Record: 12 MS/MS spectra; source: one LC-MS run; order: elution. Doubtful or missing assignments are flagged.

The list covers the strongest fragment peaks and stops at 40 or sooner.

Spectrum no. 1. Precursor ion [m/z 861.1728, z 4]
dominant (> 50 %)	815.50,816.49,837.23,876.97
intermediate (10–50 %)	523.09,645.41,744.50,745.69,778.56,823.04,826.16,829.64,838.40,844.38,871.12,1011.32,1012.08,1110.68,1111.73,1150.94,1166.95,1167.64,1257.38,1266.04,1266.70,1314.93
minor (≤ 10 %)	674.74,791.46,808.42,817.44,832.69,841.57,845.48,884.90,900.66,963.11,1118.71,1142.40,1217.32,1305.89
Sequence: (tmt)-GTQEVAPPTPLTPTSHTANTS(ph)PRPVSGM(ox)ER
Probability: 55%
Alternative assignments: (tmt)-GTQEVAPPTPLTPTS(ph)HTANTSPRPVSGM(ox)ER (prob. 10%); (tmt)-GTQEVAPPTPLTPTSHTANTSPRPVS(ph)GM(ox)ER (prob. 10%); anything else (prob. 25%)
The site of the modification is ambiguous.
Peak identities (top candidate): 523.09 = y9^2, 645.41 = b4, 674.74 = y18^3, 744.50 = b5, 791.46 = y7, 815.50 = b6, 816.49 = b6 iso1, 844.38 = y23^3, 1011.32 = y18^2, 1110.68 = b9, 1111.73 = b9 iso1, 1150.94 = b21-98^2, 1166.95 = y21^2, 1217.32 = y22^2, 1266.04 = y23^2

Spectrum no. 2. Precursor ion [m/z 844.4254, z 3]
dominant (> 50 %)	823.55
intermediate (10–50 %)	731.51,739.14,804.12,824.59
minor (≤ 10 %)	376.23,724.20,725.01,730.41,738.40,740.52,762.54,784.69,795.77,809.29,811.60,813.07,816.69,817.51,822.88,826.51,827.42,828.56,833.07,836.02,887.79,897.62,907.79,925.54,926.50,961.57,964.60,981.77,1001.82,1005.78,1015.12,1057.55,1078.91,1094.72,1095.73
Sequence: (tmt)-DGQPLAGLIQDHMVSGASM(ox)TTR as its M+1 isotope
Probability: 75%
Alternative assignments: anything else (prob. 25%)
Peak identities: 740.52 = b5, 811.60 = b6, 826.51 = y8, 925.54 = y9, 926.50 = y9 iso1, 964.60 = b8-17, 981.77 = b8, 1094.72 = b9

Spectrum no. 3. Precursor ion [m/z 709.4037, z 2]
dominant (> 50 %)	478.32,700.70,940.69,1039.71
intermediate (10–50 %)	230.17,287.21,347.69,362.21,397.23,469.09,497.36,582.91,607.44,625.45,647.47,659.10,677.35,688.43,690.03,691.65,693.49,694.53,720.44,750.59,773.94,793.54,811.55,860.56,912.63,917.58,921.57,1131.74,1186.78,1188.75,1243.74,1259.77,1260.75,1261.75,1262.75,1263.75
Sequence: (tmt)-GPLQSVQ(deam)VFGR
Probability: 99%
Error: +0.0 ppm | Protein match: Small ribosomal subunit protein uS9 (RPS16, P62249) | Protein positions: 5-15
Peak identities: 287.21 = b1, 362.21 = y3-17, 397.23 = y7^2, 478.32 = y4, 497.36 = b3, 607.44 = y5 or b4-18, 625.45 = b4, 688.43 = y6-18, 694.53 = b5-18, 700.70 = precursor-18^2, 793.54 = y7, 811.55 = b6, 912.63 = a7, 921.57 = y8, 940.69 = b7, 1039.71 = b8, 1131.74 = y10, 1186.78 = b9, 1243.74 = b10

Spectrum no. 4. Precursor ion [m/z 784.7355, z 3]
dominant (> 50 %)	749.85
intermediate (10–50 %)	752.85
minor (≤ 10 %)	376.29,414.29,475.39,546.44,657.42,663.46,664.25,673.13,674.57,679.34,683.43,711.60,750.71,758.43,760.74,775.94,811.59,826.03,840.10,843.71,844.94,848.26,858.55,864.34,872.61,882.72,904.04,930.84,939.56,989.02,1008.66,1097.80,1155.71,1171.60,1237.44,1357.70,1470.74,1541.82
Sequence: (tmt)-MMGDEGSAYWIAHQAVK(tmt)
Probability: 99%
Error: +1.6 ppm | Protein match: N-acetyl-D-glucosamine kinase (NAGK, Q9UJ70) | Protein positions: 149-165
Peak identities: 376.29 = y1, 475.39 = y2, 546.44 = y3, 674.57 = y4, 811.59 = y5, 882.72 = y6, 904.04 = b14^2, 939.56 = b15^2, 989.02 = b16^2, 1008.66 = b8, 1171.60 = b9, 1357.70 = b10, 1470.74 = b11, 1541.82 = b12

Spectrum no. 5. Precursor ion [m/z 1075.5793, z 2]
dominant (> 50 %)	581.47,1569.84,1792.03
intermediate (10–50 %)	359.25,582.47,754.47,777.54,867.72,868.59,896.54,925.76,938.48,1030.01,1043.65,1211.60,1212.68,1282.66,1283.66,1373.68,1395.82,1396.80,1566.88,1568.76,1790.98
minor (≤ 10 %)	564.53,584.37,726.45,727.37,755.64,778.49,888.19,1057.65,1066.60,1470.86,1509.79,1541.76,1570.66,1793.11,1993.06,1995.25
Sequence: (tmt)-EPQGIIAC(cam)C(cam)N(deam)PVPPLVR
Probability: 75%
Alternative assignments: (tmt)-EPQGIIAC(cam)C(cam)NPVPPLVR as its M+1 isotope (prob. 15%)
The 1 Da shift has two readings: isotope or deamidation.
Protein match: Exosome complex component 10 (EXOSC10, Q01780) | Protein positions: 547-563
Peak identities (top candidate): 359.25 = b1, 581.47 = y5, 582.47 = y5 iso1, 584.37 = b3, 726.45 = a5, 754.47 = b5, 777.54 = y7, 778.49 = y7 iso1, 867.72 = b6, 868.59 = b6 iso1, 896.54 = y16^2, 938.48 = b7, 1066.60 = precursor-18^2, 1212.68 = y10, 1283.66 = y11, 1373.68 = b10, 1396.80 = y12, 1470.86 = b11, 1509.79 = y13, 1541.76 = a12, 1566.88 = y14, 1569.84 = b12, 1570.66 = b12 iso1, 1792.03 = y16, 1793.11 = y16 iso1

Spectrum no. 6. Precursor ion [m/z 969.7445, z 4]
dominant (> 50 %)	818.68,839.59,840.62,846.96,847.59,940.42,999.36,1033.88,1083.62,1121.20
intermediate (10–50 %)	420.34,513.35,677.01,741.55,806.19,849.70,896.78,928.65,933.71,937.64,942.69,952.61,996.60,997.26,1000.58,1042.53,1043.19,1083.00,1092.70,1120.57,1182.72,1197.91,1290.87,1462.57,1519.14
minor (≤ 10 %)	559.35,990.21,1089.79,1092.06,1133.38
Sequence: (tmt)-DTLPQSESHQEESWLSVGPGGEITELPASAHK(tmt) as its M+1 isotope
Probability: 95%
Protein match: Transcription termination factor 1 (TTF1, Q15361) | Protein positions: 185-216
Peak identities: 420.34 = y6^2, 513.35 = y2, 559.35 = b3, 677.01 = b10^2, 741.55 = b11^2 or y12^2, 806.19 = b12^2, 818.68 = y14^2, 839.59 = y6, 840.62 = y6 iso1, 846.96 = y15^2, 849.70 = b13^2, 896.78 = y16^2, 940.42 = y17^2, 942.69 = b14^2, 952.61 = y7, 996.60 = y18^2, 999.36 = b15^2, 1042.53 = b16^2, 1083.00 = b17-18^2, 1089.79 = y19^2, 1092.06 = b17^2, 1120.57 = b18^2, 1133.38 = y20^2, 1182.72 = y9, 1197.91 = y21^2 or b20^2, 1290.87 = b22^2, 1462.57 = b25^2, 1519.14 = b26^2

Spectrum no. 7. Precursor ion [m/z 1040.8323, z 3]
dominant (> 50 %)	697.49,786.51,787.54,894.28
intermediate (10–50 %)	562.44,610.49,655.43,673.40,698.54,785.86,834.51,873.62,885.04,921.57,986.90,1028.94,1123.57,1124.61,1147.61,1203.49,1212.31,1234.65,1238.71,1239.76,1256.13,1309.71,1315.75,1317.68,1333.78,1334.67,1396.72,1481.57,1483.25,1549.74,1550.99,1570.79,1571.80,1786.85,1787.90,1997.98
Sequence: (tmt)-VASWLSC(cam)NSVSEGGFADSDSHSSFK(tmt) as its M+1 isotope
Probability: 98%
Protein match: Histone-lysine N-methyltransferase SETDB1 (SETDB1, Q15047) | Protein positions: 981-1005
Peak identities: 562.44 = y8^2, 610.49 = y3, 655.43 = b4-18 or y10^2, 673.40 = b4, 697.49 = y4, 698.54 = y4 iso1, 785.86 = y13^2, 786.51 = b5, 787.54 = b5 iso1, 834.51 = y5, 873.62 = b6, 885.04 = y15-18^2, 894.28 = y15^2, 921.57 = y6, 986.90 = y17^2, 1123.57 = y8, 1124.61 = y8 iso1, 1147.61 = b8, 1203.49 = b21-18^2 or b21-17^2, 1212.31 = b21^2, 1234.65 = b9, 1238.71 = y9, 1239.76 = y9 iso1, 1309.71 = y10, 1315.75 = b10-18, 1333.78 = b10, 1334.67 = b10 iso1, 1549.74 = b12, 1570.79 = y13, 1571.80 = y13 iso1, 1786.85 = y15

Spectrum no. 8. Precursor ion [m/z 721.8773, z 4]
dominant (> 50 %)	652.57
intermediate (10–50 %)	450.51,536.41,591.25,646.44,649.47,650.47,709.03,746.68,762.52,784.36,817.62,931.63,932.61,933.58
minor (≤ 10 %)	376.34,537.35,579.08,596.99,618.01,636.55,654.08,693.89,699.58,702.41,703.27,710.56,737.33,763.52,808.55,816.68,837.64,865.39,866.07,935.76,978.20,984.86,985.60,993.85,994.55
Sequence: (tmt)-FLVNLDPSHC(cam)SNN(deam)GTVHLIC(cam)K(tmt)
Probability: 80%
Alternative assignments: anything else (prob. 20%)
Peak identities: 376.34 = y1, 450.51 = y5^2, 536.41 = y2, 537.35 = y2 iso1, 579.08 = y8^2, 636.55 = y9^2, 649.47 = y3, 650.47 = y3 iso1, 737.33 = y11^2, 762.52 = y4, 763.52 = y4 iso1, 816.68 = b5, 865.39 = b13^2, 931.63 = b6, 993.85 = b16^2

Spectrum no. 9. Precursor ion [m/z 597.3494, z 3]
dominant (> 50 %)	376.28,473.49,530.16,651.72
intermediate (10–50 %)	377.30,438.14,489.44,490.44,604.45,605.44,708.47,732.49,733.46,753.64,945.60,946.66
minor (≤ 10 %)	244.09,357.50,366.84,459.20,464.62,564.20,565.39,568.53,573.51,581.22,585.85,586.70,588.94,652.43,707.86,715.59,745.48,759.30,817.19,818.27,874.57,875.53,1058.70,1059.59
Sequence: (tmt)-DLSTVEALQN(deam)LK(tmt)
Probability: 98%
Error: +1.4 ppm | Protein match: Acidic leucine-rich nuclear phosphoprotein 32 family member E (ANP32E, Q9BTT0) | Protein positions: 102-113
Peak identities: 366.84 = y4^2, 376.28 = y1, 377.30 = y1 iso1, 438.14 = b6^2, 473.49 = b7^2, 489.44 = y2, 530.16 = b8^2, 604.45 = y3, 651.72 = b10^2, 707.86 = b11^2, 715.59 = y4-17, 732.49 = y4, 745.48 = b5, 874.57 = b6, 945.60 = b7, 1058.70 = b8

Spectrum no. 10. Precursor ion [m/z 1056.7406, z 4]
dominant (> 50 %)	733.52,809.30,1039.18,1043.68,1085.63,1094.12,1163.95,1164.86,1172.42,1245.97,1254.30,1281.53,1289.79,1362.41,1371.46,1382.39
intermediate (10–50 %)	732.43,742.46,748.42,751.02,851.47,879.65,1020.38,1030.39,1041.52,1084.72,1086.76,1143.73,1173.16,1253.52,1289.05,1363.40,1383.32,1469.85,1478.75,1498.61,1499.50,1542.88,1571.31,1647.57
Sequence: (tmt)-LSGNMFSTGSGNTYAYGVM(ox)DSGYRPNLSPEEAYDLGR as its M+2 isotope
Probability: 40%
Alternative assignments: (tmt)-LSGNM(ox)FSTGSGNTYAYGVMDSGYRPNLSPEEAYDLGR as its M+2 isotope (prob. 15%); anything else (prob. 45%)
The site of the modification is ambiguous.
Peak identities (top candidate): 732.43 = b5, 879.65 = b6, 1020.38 = y18^2, 1253.52 = y22^2, 1289.05 = y23^2

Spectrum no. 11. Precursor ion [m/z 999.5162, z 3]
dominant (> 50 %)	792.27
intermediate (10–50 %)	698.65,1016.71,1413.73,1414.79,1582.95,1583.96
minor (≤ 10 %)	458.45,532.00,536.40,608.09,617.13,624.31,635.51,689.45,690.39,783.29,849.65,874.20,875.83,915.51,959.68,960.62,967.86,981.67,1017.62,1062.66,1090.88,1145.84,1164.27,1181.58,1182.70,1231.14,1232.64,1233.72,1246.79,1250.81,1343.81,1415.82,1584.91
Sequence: (tmt)-FTPNPEFSTYPPAATEGPNIVC(cam)K(tmt) as its M+1 isotope
Probability: 98%
Protein match: E3 ubiquitin-protein ligase RNF34 (RNF34, Q969K3) | Protein positions: 41-63
Peak identities: 532.00 = b7^2, 536.40 = y2, 635.51 = y3, 689.45 = b4, 690.39 = b4 iso1, 698.65 = b10-18^2, 783.29 = y13-18^2, 792.27 = y13^2, 875.83 = b14^2, 915.51 = b6, 959.68 = y6, 960.62 = y6 iso1, 967.86 = y16^2, 981.67 = b16-18^2, 1016.71 = y7, 1017.62 = y7 iso1, 1062.66 = b7, 1181.58 = b20^2, 1232.64 = b9-18, 1246.79 = y9, 1413.73 = b10, 1414.79 = b10 iso1, 1582.95 = y13, 1583.96 = y13 iso1

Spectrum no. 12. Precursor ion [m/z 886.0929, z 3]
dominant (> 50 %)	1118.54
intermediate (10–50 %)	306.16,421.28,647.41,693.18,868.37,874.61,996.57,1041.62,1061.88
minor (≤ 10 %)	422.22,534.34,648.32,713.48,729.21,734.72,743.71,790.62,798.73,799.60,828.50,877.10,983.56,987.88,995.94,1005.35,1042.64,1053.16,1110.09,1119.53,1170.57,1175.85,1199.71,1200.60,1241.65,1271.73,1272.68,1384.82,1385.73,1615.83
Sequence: (tmt)-ELLQN(deam)ADDANATEC(cam)SFLIDMR
Probability: 65%
Alternative assignments: (tmt)-ELLQNADDANATEC(cam)SFLIDMR as its M+1 isotope (prob. 15%); anything else (prob. 20%)
The 1 Da shift has two readings: isotope or deamidation.
Protein match: Sacsin (SACS, Q9NZJ4) | Protein positions: 1480-1500
Peak identities (top candidate): 306.16 = y2, 421.28 = y3, 422.22 = y3 iso1, 534.34 = y4, 647.41 = y5, 648.32 = y5 iso1, 693.18 = b11^2, 713.48 = b4, 743.71 = b12^2, 799.60 = b13-18^2, 828.50 = b5, 996.57 = b7-18 or b16-18^2, 1005.35 = b16^2, 1041.62 = y8, 1042.64 = y8 iso1, 1053.16 = b17-18^2, 1061.88 = b17^2, 1118.54 = b18^2, 1170.57 = y9, 1241.65 = b20^2, 1271.73 = y10, 1272.68 = y10 iso1, 1385.73 = b11, 1615.83 = b13

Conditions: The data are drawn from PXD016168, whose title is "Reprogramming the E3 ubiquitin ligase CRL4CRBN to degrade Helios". The sample derives from Homo sapiens. Sample conditions: run type: fraction series; strain: Jurkat; material: cells; health: T-cell acute lymphoblastic leukemia cell line; time: 4 hours; tmt channels: vehicle (DMSO) x3, ALV1 1 µM, ALV2 1 µM; fraction: 17. Proteins were digested with trypsin. For these measurements the instrument was Orbitrap Fusion Lumos and fragmentation was done by CID. Fragment tolerance: 0.5 m/z.